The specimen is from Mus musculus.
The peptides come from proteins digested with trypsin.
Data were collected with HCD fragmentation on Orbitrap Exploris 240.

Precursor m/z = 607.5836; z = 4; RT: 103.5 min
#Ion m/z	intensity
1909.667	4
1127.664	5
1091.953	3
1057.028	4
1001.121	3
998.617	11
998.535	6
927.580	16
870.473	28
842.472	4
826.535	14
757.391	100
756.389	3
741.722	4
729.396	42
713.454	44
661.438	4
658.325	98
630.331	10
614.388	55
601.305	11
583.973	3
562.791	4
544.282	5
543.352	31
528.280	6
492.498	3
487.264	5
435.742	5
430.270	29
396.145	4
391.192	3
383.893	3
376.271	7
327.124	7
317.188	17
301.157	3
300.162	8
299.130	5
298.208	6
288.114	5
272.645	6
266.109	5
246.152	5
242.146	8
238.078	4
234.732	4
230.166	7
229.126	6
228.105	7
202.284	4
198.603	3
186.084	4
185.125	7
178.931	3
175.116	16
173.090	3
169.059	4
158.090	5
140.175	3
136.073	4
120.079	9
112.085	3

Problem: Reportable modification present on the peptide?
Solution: Yep: a TMT 6/10/11-plex tag on the N-terminus.

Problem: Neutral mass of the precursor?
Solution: 2426.305 Da, found by subtracting 1.00728 from the m/z and multiplying the difference by 4.

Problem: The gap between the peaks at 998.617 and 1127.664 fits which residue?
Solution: The spacing of 129.047 matches glutamate (E), whose residue mass is 129.043.

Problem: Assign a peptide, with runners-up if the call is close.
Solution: (+229.16)-AGEGGGVIQGSASEATLVALLAAR - near certain, 99%

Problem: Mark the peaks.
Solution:
175.12,y1
246.15,y2
317.19,y3
430.27,y4
543.35,y5
614.39,y6
713.45,y7
826.54,y8
927.58,y9
998.62,y10
1127.66,y11
487.26,b3
544.28,b4
601.31,b5
658.33,b6
757.39,b7
870.47,b8
998.54,b9
158.09,y1-NH3
229.13,y2-NH3
300.16,y3-NH3
630.33,a6
729.40,a7
173.09,int AT
185.13,int AL
186.08,int QG
242.15,int IQ
288.11,int ASE
298.21,int ALL
112.09,immonium R-NH3
230.17,tag ion

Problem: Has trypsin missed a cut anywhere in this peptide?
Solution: No site was missed.